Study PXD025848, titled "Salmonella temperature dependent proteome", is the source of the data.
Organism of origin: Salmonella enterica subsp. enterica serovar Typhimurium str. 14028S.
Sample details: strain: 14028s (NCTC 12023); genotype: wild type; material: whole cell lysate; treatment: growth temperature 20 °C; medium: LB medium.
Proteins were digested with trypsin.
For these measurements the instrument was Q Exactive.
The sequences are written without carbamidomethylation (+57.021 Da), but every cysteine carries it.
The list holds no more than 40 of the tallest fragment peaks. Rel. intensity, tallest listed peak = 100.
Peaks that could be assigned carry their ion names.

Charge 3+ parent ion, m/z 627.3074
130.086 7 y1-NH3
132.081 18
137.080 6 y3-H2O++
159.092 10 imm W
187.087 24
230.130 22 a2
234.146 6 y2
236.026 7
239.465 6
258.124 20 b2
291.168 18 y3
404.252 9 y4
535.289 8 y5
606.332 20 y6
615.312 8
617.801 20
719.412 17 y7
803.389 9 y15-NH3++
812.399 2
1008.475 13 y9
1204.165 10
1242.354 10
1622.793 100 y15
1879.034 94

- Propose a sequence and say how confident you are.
  AWSDKGVQCELAMIGSK
ID confidence: very strong, 99%
Other candidates: n/a

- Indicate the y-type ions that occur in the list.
  y2, y3, y4, y5, y6, y7, y9 and y15.

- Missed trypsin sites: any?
  The count is 1, after K5.

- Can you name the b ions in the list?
  b2.